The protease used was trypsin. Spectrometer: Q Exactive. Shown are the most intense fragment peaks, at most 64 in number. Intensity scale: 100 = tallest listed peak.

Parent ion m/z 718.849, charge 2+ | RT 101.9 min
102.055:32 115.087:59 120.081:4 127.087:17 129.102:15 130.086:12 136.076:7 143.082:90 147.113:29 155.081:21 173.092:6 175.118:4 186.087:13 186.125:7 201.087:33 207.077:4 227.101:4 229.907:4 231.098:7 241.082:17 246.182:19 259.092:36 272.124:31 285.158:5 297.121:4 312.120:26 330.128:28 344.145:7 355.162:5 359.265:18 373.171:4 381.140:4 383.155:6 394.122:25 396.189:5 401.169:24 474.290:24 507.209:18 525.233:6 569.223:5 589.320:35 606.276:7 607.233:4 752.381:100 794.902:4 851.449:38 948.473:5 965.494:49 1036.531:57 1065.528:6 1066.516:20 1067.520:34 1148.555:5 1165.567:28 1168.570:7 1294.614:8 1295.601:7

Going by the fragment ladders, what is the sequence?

The precursor has m/z 718.849 and charge 2+, which gives a neutral mass of 1435.683 Da.

Starting from water plus a proton (19.018), the y series reads from the C-terminus:
y1 147.113: +128.095 = K
y2 246.182: +99.069 = V
y3 359.265: +113.083 = L/I
y4 474.290: +115.025 = D
y5 589.320: +115.030 = D
y6 752.381: +163.061 = Y
y7 851.449: +99.068 = V
y8 965.494: +114.045 = N
y9 1036.531: +71.037 = A
y10 1165.567: +129.036 = E
y11 1294.614: +129.047 = E
Subtract the last y ion from the whole peptide (MH+): 142.08 = possibly A + A

b series, N-terminal end first, starting from the mass of a proton (1.007):
b2 143.082: +142.075 = possibly A + A
b3 272.124: +129.042 = E
b4 401.169: +129.045 = E

Result: <gap 142.075>EEANVYDDLVK, incomplete where a mass is shown. L stands for leucine or isoleucine, which have the same mass.

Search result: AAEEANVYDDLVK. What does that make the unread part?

142.075 Da is AA, whose residues add up to 142.074.
The whole peptide comes to 1435.683 Da, against 1435.683 measured.

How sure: 99%
Interpreted peaks: imm. E = 102.055; a2 = 115.087; y1-H2O = 129.102; y1-NH3 = 130.086; imm. Y = 136.076; b2 = 143.082; y1 = 147.113; AE-CO internal = 173.092; AN internal = 186.087; AE internal = 201.087; EE-CO internal = 231.098; EE-H2O internal = 241.082; y2 = 246.182; EE internal = 259.092; b3 = 272.124; ANV internal = 285.158; AEE-H2O internal = 312.120; AEE internal = 330.128; DDL internal = 344.145; y3 = 359.265; a4 = 373.171; b4-H2O = 383.155; YDD internal = 394.122; b4 = 401.169; y4 = 474.290; YDDL internal = 507.209; b6-NH3 = 569.223; y5 = 589.320; y6 = 752.381; y7 = 851.449; y8-NH3 = 948.473; y8 = 965.494; y9 = 1036.531; y10-NH3 = 1148.555; y10 = 1165.567; y11 = 1294.614